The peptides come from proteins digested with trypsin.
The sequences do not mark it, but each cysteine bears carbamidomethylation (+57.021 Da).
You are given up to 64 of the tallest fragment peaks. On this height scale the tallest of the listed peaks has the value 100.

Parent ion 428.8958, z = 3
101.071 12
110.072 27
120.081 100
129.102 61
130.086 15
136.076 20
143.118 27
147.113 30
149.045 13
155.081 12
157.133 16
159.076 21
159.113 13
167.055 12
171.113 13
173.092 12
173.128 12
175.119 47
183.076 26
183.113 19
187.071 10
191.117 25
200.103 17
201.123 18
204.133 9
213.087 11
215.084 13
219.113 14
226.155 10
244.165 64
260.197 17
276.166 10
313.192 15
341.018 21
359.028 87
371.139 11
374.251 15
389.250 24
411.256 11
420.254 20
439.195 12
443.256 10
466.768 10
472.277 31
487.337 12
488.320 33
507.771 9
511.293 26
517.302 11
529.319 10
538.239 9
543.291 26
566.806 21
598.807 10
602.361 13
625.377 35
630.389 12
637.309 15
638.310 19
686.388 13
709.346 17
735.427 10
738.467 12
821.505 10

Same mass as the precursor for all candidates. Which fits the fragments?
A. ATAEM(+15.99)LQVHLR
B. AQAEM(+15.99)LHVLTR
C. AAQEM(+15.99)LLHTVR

(B)
In terms of matched b and y ions, the counts are 2 for A, 11 for B and 6 for C.

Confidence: confident
Explained peaks: 175.12 is y1 | 625.38 is y5 | 488.32 is y4 | 110.07 is imm(H) | 511.29 is y9-CH4SO^2+ | 183.08 is b2-NH3 | 543.29 is y9^2+ | 389.25 is y3 | 200.10 is b2 | 313.19 is y5^2+ | 738.47 is y6 | 101.07 is imm(Q) | 411.26 is y7-CH4SO^2+ | 276.17 is y2 | 598.81 is y10-NH3^2+ | 443.26 is y7^2+ | 507.77 is y8^2+